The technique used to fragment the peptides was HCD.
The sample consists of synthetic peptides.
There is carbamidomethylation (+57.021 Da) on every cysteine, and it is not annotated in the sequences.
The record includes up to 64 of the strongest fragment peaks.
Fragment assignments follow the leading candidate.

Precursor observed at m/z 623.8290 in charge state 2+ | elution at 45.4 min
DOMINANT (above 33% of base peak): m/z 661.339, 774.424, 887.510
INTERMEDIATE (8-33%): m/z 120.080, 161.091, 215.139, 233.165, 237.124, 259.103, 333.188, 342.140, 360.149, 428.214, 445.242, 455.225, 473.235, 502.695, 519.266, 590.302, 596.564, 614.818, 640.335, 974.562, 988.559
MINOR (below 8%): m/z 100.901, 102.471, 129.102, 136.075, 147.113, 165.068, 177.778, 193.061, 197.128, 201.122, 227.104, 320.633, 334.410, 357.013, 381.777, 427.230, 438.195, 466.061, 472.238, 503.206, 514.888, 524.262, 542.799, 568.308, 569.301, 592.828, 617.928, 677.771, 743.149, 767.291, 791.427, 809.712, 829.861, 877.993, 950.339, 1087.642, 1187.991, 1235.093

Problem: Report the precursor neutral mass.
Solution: 1245.643 Da, found by subtracting 1.00728 from the m/z and multiplying the difference by 2.

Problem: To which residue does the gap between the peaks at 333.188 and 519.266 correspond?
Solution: The interval measures 186.078 and matches tryptophan (W), residue mass 186.079.

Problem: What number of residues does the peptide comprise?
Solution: 12 amino acid residues.

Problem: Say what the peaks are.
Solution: {"333.188": "y3", "519.266": "y4", "590.302": "y5", "661.339": "y6", "774.424": "y7", "887.510": "y8", "988.559": "y9", "259.103": "b3", "360.149": "b4", "473.235": "b5", "542.799": "y10-H2O 2+", "342.140": "b4-H2O", "455.225": "b5-H2O", "568.308": "b6-H2O", "640.335": "b7-NH3", "445.242": "a5", "614.818": "precursor-H2O 2+", "197.128": "internal TL-H2O", "215.139": "internal TL"}

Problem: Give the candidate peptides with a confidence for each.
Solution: SGNTLLAAWASR [confident]

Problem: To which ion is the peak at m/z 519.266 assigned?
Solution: Peak m/z 519.266 -> y4: the last 4 residues (WASR), charge 1+.